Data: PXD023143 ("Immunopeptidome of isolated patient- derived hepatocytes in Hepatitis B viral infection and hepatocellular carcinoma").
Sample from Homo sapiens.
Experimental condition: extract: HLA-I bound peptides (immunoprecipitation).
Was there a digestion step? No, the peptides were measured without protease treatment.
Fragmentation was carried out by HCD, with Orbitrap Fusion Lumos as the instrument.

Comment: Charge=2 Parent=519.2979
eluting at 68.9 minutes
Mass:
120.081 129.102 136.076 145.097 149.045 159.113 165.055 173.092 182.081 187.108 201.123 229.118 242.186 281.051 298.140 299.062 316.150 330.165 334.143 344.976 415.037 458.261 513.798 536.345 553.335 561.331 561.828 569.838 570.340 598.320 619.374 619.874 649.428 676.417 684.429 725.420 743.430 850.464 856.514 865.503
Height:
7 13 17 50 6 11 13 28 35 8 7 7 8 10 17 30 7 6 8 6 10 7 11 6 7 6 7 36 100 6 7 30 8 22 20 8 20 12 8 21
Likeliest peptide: TASELKILY
Certainty: very high
Other possibilities: none
Mods: none
Chemical formula: C48H80N10O15
Intensity explained: 33%
Cleavages seen: 5 of 8
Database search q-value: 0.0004
Taxon: Homo sapiens
Order taken from the database: T1-A2, S3-E4, K6-I7
Fragment ions: 182.081 (y1+) | 536.345 (y4+) | 649.428 (y5+) | 865.503 (y7+) | 173.092 (b2+) | 743.430 (b7+) | 856.514 (b8+) | 725.420 (b7-H2O+) | 145.097 (a2+) | 330.165 (int SEL) | 458.261 (int SELK) | 136.076 (imm. Y)